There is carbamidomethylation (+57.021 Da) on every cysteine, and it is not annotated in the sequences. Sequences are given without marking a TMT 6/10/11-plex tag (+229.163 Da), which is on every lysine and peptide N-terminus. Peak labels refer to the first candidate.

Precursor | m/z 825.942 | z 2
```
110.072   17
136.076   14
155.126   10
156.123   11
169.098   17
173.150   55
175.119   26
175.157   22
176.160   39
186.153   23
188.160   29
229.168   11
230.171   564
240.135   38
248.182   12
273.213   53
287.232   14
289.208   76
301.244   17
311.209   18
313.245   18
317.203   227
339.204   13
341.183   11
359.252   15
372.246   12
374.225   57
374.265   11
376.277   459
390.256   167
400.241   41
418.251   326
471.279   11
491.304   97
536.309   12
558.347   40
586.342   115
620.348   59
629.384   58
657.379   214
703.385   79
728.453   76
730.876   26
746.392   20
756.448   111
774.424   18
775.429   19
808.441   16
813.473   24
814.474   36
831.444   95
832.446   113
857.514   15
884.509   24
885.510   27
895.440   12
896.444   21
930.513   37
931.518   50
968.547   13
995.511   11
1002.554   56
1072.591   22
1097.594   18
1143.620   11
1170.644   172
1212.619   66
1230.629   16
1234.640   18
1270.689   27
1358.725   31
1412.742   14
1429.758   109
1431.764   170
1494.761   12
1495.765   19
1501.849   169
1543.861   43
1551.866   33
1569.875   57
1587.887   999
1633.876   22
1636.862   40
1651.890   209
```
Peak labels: y1+ = 376.28 | y2+ = 491.30 | y3+ = 620.35 | y6+ = 895.44 | b1+ = 317.20 | b2+ = 418.25 | b4+ = 586.34 | b5+ = 657.38 | b6+ = 756.45 | b7+ = 813.47 | b8+ = 884.51 | y1-NH3+ = 359.25 | y4-CH4SO+ = 703.39 | y5-CH4SO+ = 774.42 | y6-CH4SO+ = 831.44 | y7-CH4SO+ = 930.51 | y9-CH4SO+ = 1072.59 | y11-CH4SO+ = 1270.69 | b2-H2O+ = 400.24 | a1+ = 289.21 | a2+ = 390.26 | a4+ = 558.35 | a5+ = 629.38 | a6+ = 728.45 | internal PAA = 240.14 | internal PAAV = 339.20 | internal TPAA = 341.18 | whole tag = 230.17 | b8+ isotope = 885.51
Putative IDs:
* STPAAVGAM(ox)EDK (very strong)
PTMs: oxidation on M9
Explained intensity: 50%
Bonds covered: 10 of 11
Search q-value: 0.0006
Protein match: Testin (TES, Q9UGI8)
Stretches of unproven order: P3-A4

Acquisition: In terms of species, the sample is from Homo sapiens. Protease: trypsin. Recorded on Q Exactive HF-X. Processing: isotope clusters collapsed and converted to charge 1; other peaks left as measured.